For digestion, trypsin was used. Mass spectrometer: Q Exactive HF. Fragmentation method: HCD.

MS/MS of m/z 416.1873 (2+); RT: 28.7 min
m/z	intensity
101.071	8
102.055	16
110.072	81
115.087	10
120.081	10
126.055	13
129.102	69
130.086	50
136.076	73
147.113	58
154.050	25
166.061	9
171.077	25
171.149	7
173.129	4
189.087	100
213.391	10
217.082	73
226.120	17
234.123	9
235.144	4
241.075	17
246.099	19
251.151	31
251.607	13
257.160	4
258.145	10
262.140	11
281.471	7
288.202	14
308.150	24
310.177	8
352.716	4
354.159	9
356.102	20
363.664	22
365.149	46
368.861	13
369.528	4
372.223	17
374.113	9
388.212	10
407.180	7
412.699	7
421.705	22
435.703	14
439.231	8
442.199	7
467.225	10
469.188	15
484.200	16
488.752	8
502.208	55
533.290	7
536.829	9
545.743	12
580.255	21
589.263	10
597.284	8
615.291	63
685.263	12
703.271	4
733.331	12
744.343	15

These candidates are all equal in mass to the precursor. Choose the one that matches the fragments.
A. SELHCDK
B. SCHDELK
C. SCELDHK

Selected: A, SELHCDK. The number of matched b and y ions is 10 for A, 3 for B and 3 for C.

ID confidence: high
Identified fragments:
- imm E, 102.055
- imm H, 110.072
- y1-H2O, 129.102
- y1-NH3, 130.086
- y1, 147.113
- a2, 189.087
- b2, 217.082
- int. HC, 241.075
- int. LH, 251.151
- y4^2+, 251.607
- y2, 262.140
- y5^2+, 308.150
- int. LHC, 354.159
- int. HCD, 356.102
- y6-H2O^2+, 363.664
- y3, 365.149
- precursor-H2O^2+, 407.180
- a4, 439.231
- b4, 467.225
- int. LHCD, 469.188
- y4-H2O, 484.200
- y4, 502.208
- y5-H2O, 597.284
- y5, 615.291
- b6, 685.263